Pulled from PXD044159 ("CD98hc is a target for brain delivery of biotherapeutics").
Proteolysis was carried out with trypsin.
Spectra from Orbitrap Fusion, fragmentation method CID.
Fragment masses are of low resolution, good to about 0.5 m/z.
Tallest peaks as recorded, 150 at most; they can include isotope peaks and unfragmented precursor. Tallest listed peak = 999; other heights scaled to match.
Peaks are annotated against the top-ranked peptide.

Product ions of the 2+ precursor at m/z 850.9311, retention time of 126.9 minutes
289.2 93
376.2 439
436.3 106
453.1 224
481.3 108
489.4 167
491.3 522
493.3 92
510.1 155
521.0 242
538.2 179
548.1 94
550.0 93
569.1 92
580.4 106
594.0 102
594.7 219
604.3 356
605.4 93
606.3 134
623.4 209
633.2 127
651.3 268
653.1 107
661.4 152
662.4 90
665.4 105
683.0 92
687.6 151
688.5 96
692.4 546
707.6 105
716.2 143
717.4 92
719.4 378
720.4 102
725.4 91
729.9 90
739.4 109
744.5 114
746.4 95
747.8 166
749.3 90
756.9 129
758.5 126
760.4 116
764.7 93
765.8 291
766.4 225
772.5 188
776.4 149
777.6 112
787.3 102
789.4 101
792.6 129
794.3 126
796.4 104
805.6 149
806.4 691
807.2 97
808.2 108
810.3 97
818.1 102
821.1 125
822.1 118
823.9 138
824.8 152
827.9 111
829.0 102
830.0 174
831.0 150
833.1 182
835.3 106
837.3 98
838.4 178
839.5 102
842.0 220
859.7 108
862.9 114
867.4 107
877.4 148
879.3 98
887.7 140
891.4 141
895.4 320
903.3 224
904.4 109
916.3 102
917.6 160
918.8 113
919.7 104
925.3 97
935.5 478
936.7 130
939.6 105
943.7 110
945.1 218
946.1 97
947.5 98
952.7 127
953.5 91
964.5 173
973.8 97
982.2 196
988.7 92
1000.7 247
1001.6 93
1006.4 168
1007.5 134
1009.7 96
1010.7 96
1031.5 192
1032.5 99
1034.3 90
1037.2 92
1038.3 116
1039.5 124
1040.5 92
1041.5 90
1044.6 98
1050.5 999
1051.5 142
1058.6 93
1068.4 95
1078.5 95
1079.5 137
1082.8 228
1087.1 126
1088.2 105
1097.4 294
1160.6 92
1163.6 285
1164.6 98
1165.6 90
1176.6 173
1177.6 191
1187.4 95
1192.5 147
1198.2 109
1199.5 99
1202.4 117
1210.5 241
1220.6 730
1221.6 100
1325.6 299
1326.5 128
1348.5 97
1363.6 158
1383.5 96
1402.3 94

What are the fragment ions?
376.2 is y1, 481.3 is b4, 491.3 is y2, 538.2 is b5, 604.3 is y3, 605.4 is y3 iso1, 651.3 is b6, 692.4 is y10^2+, 719.4 is y4, 720.4 is y4 iso1, 766.4 is b7, 789.4 is y5-NH3, 806.4 is y5, 842.0 is prec-H2O^2+, 877.4 is b8-H2O, 895.4 is b8, 935.5 is y6, 1050.5 is y7, 1051.5 is y7 iso1, 1097.4 is b10, 1163.6 is y8, 1164.6 is y8 iso1, 1210.5 is b11, 1220.6 is y9, 1221.6 is y9 iso1, 1325.6 is b12, 1326.5 is b12 iso1

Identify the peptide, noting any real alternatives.
LGFYGLDESDLDK[TMT6plex] (confidence 0.99)

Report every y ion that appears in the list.
y1, y2, y3, y4, y5, y6, y7, y8, y9 and y10.

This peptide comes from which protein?
2-oxoglutarate dehydrogenase complex component E1 (OGDH, Q02218), residues 172 to 184.